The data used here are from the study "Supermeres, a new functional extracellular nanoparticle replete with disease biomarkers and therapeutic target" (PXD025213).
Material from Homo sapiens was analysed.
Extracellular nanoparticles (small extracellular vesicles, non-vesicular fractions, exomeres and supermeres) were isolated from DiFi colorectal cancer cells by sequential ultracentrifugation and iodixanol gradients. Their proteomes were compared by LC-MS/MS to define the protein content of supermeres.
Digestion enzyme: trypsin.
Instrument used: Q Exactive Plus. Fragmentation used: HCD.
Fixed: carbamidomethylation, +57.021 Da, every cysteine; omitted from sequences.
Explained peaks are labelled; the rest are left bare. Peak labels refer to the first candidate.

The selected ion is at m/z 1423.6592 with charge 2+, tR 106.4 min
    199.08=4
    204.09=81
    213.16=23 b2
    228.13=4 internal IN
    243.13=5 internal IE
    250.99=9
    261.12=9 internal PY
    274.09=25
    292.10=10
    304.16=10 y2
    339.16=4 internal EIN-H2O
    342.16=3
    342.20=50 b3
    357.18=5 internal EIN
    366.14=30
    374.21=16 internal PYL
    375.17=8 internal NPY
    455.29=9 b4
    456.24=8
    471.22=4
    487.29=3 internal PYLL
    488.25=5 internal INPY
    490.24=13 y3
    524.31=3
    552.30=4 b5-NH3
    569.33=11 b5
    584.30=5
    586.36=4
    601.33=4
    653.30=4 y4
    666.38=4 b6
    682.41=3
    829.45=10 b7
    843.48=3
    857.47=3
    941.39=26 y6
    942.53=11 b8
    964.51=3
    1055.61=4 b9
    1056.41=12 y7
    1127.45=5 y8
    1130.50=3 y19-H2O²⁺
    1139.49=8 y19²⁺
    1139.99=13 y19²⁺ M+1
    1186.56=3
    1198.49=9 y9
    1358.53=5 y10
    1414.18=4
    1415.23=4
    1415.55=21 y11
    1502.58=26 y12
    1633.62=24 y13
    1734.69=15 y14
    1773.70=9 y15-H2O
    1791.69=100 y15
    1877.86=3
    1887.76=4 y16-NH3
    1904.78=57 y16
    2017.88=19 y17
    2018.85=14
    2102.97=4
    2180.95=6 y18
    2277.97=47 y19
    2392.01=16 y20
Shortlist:
* VIEINPYLLGTMSGCAADCQYWER	near certain, 99%
Monoisotopic mass: 2845.2874 Da
Backbone bonds with an ion: 20 of 23
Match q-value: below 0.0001
Taxon: Homo sapiens
Order not shown by the fragments: V1-I2, C19-Q20, E23-R24